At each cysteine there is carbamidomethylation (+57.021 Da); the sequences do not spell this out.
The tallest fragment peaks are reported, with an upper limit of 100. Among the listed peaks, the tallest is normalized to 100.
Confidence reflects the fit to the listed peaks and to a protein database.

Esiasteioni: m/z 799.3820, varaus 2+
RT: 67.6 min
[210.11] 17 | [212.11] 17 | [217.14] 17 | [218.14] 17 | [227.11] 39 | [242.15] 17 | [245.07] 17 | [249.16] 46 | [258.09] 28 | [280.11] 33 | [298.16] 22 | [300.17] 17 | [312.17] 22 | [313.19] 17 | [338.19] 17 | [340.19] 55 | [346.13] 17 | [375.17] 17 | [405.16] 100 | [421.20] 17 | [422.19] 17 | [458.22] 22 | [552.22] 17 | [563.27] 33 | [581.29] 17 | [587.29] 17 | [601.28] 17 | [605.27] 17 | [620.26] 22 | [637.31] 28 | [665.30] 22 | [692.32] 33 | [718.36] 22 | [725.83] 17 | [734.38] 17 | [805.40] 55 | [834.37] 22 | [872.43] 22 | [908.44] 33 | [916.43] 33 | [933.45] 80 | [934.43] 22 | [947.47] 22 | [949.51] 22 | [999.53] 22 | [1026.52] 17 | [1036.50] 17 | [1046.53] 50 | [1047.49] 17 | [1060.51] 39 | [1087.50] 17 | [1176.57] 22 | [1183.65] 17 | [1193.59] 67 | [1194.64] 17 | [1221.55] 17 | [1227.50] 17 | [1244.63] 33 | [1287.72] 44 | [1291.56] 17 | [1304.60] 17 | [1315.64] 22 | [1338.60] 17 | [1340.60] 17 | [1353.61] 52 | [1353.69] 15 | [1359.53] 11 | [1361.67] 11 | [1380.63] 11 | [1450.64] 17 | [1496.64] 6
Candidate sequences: {"FPCFIQLESEEAK": "99%"}
Chemical formula: C72H108N16O23S; Calculated mass: 1596.7494 Da; Bond coverage: 8 of 12; Measured neutral mass: 1596.749 Da
Peak identities: 563.27 = y5, 692.32 = y6, 805.40 = y7, 933.45 = y8, 1046.53 = y9, 1193.59 = y10, 1353.61 = y11, 405.16 = b3, 552.22 = b4, 1380.63 = b11, 458.22 = y4-H2O, 916.43 = y8-NH3, 1176.57 = y10-NH3, 217.14 = a2

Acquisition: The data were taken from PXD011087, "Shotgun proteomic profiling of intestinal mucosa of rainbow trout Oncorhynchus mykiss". Species: Oncorhynchus mykiss. The sample: material: posterior intestinal mucosa; treatment: mock exposure (sterile tryptic soya broth); time: 3 days post exposure; extract: FASP tryptic digest. The sample was digested using trypsin. Instrument | TripleTOF 5600.